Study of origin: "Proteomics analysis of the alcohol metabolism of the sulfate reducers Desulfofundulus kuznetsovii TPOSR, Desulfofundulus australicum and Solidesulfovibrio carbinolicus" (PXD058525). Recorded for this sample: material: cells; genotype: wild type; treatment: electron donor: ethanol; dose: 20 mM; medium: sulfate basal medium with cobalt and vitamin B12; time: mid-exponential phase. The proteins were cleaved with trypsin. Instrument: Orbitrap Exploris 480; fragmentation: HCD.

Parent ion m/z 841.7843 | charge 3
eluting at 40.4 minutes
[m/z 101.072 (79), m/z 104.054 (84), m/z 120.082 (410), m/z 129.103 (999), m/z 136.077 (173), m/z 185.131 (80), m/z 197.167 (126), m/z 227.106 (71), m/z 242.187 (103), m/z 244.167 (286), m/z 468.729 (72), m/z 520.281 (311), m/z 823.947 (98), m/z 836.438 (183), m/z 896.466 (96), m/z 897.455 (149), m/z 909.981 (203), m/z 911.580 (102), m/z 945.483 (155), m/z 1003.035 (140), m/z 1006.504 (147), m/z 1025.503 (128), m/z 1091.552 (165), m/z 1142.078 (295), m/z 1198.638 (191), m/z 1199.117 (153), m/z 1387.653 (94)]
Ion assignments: 520.281 y4; 896.466 y8; 1025.503 y9; 242.187 b2; 129.103 y1-H2O; 104.054 imm(M); 120.082 imm(F)
Call: KITGLAVDLMEAAGKEAGFTPEFK
How sure: 0.60
Lower-ranked matches: none
Observed mass: 2522.331 Da